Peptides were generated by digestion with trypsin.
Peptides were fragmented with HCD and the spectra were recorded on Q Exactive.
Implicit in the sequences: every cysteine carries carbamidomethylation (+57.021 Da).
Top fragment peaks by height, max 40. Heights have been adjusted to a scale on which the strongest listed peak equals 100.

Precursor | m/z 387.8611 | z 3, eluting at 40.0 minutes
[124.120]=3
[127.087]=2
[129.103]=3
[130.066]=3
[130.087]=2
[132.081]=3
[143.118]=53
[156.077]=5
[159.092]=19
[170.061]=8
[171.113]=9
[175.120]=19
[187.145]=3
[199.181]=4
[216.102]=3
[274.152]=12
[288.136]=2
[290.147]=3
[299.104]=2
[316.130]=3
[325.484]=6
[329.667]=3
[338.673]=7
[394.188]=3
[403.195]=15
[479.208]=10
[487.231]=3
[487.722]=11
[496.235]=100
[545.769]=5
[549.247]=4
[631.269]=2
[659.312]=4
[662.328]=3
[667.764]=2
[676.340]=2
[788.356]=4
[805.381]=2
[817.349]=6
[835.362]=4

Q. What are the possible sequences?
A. AVWEETRDR (confidence 0.99)

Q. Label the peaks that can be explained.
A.
- a2, 143.118
- Imm-W, 159.092
- b2, 171.113
- y1, 175.120
- y4 2+, 274.152
- int. WE-CO, 288.136
- y2, 290.147
- int. WE, 316.130
- y5-H2O 2+, 329.667
- y5 2+, 338.673
- y6-H2O 2+, 394.188
- y6 2+, 403.195
- y7-H2O 2+, 487.231
- y7-NH3 2+, 487.722
- y7 2+, 496.235
- y8 2+, 545.769
- y5-NH3, 659.312
- y5, 676.340
- y6-NH3, 788.356
- y6, 805.381